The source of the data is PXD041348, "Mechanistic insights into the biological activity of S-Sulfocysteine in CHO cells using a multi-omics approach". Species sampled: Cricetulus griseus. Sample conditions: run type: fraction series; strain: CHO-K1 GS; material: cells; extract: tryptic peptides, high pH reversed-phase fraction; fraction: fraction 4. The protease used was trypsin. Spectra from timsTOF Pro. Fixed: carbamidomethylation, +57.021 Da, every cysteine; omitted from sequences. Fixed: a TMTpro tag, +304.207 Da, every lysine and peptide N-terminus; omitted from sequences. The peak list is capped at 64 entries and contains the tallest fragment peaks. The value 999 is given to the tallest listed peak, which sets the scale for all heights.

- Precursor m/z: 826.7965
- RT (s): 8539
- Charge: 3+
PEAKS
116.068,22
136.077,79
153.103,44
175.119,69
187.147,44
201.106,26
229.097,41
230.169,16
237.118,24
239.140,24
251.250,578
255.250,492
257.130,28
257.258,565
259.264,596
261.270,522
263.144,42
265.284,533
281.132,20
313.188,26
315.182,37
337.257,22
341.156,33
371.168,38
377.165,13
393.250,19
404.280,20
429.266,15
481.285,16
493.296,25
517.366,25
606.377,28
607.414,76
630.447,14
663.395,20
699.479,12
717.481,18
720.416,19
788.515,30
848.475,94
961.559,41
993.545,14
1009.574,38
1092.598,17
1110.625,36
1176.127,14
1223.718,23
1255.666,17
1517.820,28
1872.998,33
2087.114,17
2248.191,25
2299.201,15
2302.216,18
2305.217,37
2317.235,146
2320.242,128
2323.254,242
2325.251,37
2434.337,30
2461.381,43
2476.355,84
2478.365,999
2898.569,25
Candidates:
  STIGGQIMYLTGMVDKR, 0.90
Mods: only the fixed ones
Calculated monoisotopic mass: 2477.3631 Da
Matched intensity: 26%
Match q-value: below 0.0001
Observed mass: 2477.368 Da
Explained peaks: 175.119 y(1); 607.414 y(2); 1009.574 y(6); 1110.625 y(7); 1223.718 y(8); 1517.820 y(10); 1872.998 y(14); 993.545 y(15)^2+; 2087.114 y(16); 493.296 b(2); 606.377 b(3); 663.395 b(4); 720.416 b(5); 848.475 b(6); 961.559 b(7); 1092.598 b(8); 1255.666 b(9); 2478.365 parent; 136.077 Y immonium